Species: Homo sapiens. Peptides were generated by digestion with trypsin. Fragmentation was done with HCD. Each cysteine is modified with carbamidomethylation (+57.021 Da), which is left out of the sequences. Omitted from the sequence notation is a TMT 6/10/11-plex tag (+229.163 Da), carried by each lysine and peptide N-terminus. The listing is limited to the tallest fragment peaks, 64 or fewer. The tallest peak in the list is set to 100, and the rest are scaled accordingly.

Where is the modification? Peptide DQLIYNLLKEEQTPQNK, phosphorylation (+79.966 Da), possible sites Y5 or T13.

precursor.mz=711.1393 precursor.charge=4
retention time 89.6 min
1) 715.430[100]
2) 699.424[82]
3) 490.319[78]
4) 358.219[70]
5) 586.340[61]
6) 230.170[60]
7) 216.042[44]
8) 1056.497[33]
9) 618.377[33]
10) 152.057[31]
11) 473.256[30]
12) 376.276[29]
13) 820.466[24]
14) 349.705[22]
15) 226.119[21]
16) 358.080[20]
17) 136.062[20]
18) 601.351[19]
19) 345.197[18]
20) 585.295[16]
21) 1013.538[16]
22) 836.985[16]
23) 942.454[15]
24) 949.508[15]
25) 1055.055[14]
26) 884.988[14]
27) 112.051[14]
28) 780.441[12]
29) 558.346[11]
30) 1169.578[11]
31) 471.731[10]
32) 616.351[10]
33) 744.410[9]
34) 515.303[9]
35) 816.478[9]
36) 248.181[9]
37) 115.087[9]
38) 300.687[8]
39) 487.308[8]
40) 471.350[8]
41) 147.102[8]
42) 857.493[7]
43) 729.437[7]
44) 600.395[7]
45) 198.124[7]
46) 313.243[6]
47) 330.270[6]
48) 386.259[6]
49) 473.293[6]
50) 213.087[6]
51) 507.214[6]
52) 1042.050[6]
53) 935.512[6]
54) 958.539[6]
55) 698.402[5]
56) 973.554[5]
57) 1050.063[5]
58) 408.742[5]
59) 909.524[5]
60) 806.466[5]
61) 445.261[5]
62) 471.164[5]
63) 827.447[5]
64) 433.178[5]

b9^2+ at 820.466, b12^2+ at 1013.538 and b6 at 1056.497 can be matched with the modification on Y5, but not with it on T13. Position of the modification: Y5. Written out: DQLIY(ph)NLLKEEQTPQNK.

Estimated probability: 0.99
What each peak is: {"PQ-CO internal": 198.124, "Y(ph) immonium": 216.042, "PQ internal": 226.119, "intact tag": 230.170, "b1": 345.197, "y4-NH3^2+": 349.705, "Y(ph)N internal": 358.080, "y4^2+": 358.219, "y1": 376.276, "y5^2+": 408.742, "a2": 445.261, "IY(ph)N internal": 471.164, "LK internal": 471.350, "b2": 473.256, "y2-NH3": 473.293, "KE internal": 487.308, "y2": 490.319, "a3": 558.346, "b3": 586.340, "LKE internal": 600.395, "y3-NH3": 601.351, "KEE internal": 616.351, "y3": 618.377, "y4-NH3": 698.402, "b4": 699.424, "y4": 715.430, "LKEE internal": 729.437, "KEEQ internal": 744.410, "y9^2+": 780.441, "y5": 816.478, "b9^2+": 820.466, "y10^2+": 836.985, "b10^2+": 884.988, "b5": 942.454, "b11^2+": 949.508, "b12^2+": 1013.538, "b13-H2O^2+": 1055.055, "b6": 1056.497, "b7": 1169.578}